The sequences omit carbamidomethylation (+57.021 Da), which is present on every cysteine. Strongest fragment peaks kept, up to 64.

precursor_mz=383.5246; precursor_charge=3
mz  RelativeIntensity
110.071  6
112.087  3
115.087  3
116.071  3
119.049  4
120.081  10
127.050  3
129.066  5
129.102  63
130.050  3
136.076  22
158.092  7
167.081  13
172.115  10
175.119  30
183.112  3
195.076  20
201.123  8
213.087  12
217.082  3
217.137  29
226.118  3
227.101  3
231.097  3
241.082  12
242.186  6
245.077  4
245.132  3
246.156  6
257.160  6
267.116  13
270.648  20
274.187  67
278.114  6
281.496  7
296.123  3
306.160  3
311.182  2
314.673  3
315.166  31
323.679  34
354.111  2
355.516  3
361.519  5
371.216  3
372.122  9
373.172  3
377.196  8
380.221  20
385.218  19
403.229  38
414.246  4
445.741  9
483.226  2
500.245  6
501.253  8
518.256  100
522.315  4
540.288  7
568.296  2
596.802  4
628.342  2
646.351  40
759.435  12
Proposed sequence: EEMLKDEVR (99%)
Modified residues: none | Elemental formula: C47H81N13O18S | Monoisotopic mass: 1147.5543 Da | Mass error: -2.0 ppm | Explained intensity: 63% | Order not shown by the fragments: none
Peak assignments: 175.119: y1; 274.187: y2; 403.229: y3; 518.256: y4; 646.351: y5; 323.679: y5^2; 759.435: y6; 380.221: y6^2; 445.741: y7^2; 158.092: y1-17; 257.160: y2-17; 385.218: y3-18; 500.245: y4-18; 628.342: y5-18; 314.673: y5-18^2; 315.166: y5-17^2; 371.216: y6-18^2; 501.253: y8-18^2; 241.082: b2-18; 372.122: b3-18; 231.097: a2; 217.082: int DE-28; 217.137: int ML-28; 242.186: int LK; 245.077: int DE; 245.132: int ML; 373.172: int KDE; 112.087: R-17 immonium

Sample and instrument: Organism: Homo sapiens. Spectra were acquired by HCD fragmentation.